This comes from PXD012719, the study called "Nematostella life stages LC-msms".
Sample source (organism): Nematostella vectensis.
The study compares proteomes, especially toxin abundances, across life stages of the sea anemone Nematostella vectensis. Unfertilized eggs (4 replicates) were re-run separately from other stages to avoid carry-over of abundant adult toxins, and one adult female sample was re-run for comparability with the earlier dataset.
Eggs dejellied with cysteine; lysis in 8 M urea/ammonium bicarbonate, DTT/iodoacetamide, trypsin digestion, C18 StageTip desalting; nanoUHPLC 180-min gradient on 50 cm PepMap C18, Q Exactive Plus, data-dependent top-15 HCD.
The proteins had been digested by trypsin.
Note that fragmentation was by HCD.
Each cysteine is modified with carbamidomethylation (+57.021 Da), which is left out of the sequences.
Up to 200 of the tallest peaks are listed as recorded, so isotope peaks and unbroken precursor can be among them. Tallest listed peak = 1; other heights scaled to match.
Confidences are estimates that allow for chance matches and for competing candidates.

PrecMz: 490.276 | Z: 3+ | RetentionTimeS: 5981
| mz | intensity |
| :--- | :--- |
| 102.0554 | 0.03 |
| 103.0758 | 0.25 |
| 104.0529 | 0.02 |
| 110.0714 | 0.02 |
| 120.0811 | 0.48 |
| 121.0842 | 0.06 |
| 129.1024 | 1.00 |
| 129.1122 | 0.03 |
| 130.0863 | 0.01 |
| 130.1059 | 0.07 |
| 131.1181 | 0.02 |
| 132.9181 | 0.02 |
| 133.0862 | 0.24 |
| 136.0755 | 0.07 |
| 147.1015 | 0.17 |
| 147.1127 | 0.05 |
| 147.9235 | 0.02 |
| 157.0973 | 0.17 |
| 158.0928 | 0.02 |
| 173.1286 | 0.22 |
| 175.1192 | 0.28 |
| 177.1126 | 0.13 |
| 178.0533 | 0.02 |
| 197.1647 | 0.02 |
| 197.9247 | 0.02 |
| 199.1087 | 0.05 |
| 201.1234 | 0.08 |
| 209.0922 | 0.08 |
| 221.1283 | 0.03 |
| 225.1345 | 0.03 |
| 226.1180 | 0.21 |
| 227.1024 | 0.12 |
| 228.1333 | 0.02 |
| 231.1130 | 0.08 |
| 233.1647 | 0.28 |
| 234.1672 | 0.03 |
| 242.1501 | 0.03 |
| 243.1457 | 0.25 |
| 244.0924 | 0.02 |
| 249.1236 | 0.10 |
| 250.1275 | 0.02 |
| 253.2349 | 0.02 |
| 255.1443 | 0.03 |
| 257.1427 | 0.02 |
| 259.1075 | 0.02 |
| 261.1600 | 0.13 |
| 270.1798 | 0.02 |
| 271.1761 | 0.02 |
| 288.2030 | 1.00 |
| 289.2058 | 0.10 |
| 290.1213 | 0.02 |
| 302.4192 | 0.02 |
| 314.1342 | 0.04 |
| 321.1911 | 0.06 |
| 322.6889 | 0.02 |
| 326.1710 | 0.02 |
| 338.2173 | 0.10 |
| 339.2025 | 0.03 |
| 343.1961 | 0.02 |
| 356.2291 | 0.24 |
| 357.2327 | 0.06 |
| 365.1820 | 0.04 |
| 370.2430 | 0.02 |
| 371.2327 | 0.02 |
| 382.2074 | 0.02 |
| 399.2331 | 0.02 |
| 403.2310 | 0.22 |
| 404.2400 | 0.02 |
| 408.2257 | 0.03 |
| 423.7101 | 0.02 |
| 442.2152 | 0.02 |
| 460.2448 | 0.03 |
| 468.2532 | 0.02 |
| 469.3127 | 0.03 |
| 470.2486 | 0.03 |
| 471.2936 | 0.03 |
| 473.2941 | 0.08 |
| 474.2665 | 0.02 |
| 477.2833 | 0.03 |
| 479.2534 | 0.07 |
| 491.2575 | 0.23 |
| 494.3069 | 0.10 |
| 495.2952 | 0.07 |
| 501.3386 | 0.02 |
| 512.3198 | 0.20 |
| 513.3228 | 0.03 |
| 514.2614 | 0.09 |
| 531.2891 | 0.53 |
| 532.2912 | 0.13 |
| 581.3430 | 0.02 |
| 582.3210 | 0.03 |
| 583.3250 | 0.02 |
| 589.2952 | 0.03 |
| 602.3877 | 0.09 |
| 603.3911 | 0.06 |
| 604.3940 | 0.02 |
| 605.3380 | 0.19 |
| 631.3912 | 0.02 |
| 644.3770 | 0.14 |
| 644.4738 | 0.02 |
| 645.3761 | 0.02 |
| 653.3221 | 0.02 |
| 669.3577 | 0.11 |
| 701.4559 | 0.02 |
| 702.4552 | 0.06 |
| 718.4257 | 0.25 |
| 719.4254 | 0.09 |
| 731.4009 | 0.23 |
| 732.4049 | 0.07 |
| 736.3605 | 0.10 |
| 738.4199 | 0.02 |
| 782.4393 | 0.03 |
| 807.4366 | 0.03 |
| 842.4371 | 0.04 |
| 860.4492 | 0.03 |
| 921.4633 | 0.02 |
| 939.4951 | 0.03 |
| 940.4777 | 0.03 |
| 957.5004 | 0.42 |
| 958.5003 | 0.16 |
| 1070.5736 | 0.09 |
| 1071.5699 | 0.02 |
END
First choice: [+43.0058]-INKLPESLQDIR (confidence 80%)
Observed mass: 1467.806 Da
Peak labels:
y1 +R 175.12
y2 +I 288.20
y3 +D 403.23
y4 +Q 531.29
y5 +L 644.38
y5 2+ 322.69
y6 +S 731.40
y7 +E 860.45
y8 +P 957.50
y8 2+ 479.25
b1 +[+43.0058]-I 157.10
b3 +NK 399.23
b4 +L 512.32
b6 +PE 738.42
y1-NH3 158.09
y2-NH3 271.18
y4-NH3 514.26
y4-H2O 2+ 257.14
y7-H2O 842.44
y8-H2O 939.50
y8-NH3 940.48
y8-H2O 2+ 470.25
b3-NH3 382.21
b4-H2O 494.31
b4-NH3 495.30
b7-H2O 807.44
a1 129.10
a2 243.15
int. SL-CO 173.13
int. PE-CO 199.11
int. SL 201.12
int. PE-H2O 209.09
int. PE 227.10
int. LQ 242.15
int. QD 244.09
int. PES 314.13
int. NKL 356.23
imm(E) 102.06
imm(R) 129.11
a1 M+1 130.11
y2 M+1 289.21
int. NKL M+1 357.23
b4 M+1 513.32
y4 M+1 532.29
y5 M+1 645.38
y6 M+1 732.40
y8 M+1 958.50